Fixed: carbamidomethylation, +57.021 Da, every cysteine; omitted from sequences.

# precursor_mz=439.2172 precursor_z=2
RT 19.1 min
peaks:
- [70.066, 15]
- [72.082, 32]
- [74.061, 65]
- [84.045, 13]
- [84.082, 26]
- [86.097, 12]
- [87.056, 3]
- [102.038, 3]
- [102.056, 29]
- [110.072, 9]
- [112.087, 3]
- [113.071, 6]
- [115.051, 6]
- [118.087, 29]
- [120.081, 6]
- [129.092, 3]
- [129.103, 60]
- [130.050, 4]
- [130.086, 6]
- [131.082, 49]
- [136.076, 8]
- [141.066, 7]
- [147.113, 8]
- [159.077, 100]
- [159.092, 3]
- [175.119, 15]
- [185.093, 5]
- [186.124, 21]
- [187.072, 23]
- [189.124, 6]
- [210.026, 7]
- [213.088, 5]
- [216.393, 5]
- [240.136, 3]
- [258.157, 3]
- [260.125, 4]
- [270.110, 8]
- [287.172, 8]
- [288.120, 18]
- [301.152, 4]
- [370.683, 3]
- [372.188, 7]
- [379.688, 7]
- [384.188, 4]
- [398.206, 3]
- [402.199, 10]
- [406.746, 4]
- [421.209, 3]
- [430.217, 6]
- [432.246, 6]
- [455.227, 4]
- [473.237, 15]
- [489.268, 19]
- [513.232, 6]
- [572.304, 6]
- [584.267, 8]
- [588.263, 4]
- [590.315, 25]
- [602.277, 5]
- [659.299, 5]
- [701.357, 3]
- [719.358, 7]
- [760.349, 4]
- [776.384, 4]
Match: TGETGKDAV, 99%
PTMs: none | Formula: C35H60N10O16 | Precursor error: +1.1 ppm | Share of listed intensity explained: 67% | Bond coverage: 7 of 8 | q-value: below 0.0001 | Precursor neutral mass: 876.420 Da
Ions assigned: b_2+ = 159.077, a_1+ = 74.061, a_2+ = 131.082, Imm-V = 72.082, y_1+ = 118.087, Imm-E = 102.056, Imm-K-NH3 = 84.082, y_6+ = 590.315, internal GE = 187.072, internal GK = 186.124, y_5+ = 489.268, b_3+ = 288.120, Imm-E-H2O = 84.045, internal TGKD = 402.199, internal TGK = 287.172, b_3-H2O+ = 270.110, internal GKDA = 372.188, b_2-H2O+ = 141.066, y_8-H2O++ = 379.688, y_7+ = 719.358, y_6-H2O+ = 572.304, y_4+ = 432.246, y_2+ = 189.124, precursor-H2O++ = 430.217, y_8+ = 776.384, a_3+ = 260.125, internal GKD = 301.152, b_8+ = 760.349

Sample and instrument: The proteins underwent trypsin digestion. MS instrument: Q Exactive HF-X | fragmentation: HCD.